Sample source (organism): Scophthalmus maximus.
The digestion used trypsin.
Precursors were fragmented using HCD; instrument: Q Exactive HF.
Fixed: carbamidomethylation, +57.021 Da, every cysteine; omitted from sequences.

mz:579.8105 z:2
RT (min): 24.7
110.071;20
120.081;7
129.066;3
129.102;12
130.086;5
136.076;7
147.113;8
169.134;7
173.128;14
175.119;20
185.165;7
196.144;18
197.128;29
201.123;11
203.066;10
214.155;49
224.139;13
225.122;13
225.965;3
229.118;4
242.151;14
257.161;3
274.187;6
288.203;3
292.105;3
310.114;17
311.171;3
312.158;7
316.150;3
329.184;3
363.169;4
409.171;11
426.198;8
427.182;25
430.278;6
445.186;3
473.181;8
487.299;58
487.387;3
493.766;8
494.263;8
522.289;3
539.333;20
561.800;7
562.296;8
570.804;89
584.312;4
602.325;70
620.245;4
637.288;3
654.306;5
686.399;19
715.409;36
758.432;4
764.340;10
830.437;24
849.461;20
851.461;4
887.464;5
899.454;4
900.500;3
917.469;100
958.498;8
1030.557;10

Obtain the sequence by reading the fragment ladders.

The precursor's neutral mass is 1157.606 Da, given m/z 579.8105 and charge 2+.

With water plus a proton (19.018) as the starting point, the y ladder from the C-terminus reads:
y1 175.119: +156.101 = R
y2 274.187: +99.068 = V
y(n) 430.278: +156.091 = a gap, perhaps R, or G + V
y(n) 487.299: +57.021 = G
y(n) 602.325: +115.026 = D
y(n) 715.409: +113.084 = L/I
y(n) 830.437: +115.028 = D
y(n) 917.469: +87.032 = S
y(n) 1030.557: +113.088 = L/I
Gap between the last y ion and the whole peptide (MH+): 128.06 = Q

Start at 1.007 (a proton) and follow the b series from the N-terminus:
b2 242.151: +241.144 = a gap, perhaps L/I + Q
b3 329.184: +87.033 = S

Result: QLSDLDG{156.091}VR, incomplete where a mass is shown. Any L could be I.

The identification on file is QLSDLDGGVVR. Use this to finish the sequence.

156.091: GV, 156.090 by calculation
The peptide's calculated mass is 1157.604 Da.

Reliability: 0.99
Peak identities:
mz,ion
173.128,internal LS-CO
175.119,y1
201.123,internal LS
203.066,internal SD
214.155,a2
224.139,b2-H2O
225.122,b2-NH3
229.118,internal DL
242.151,b2
257.161,y2-NH3
274.187,y2
311.171,b3-H2O
312.158,b3-NH3
316.150,internal LSD
329.184,b3
426.198,b4-H2O
427.182,b4-NH3
430.278,y4
487.299,y5
570.804,prec-H2O++
584.312,y6-H2O
602.325,y6
654.306,b6-H2O
715.409,y7
830.437,y8
899.454,y9-H2O
917.469,y9
1030.557,y10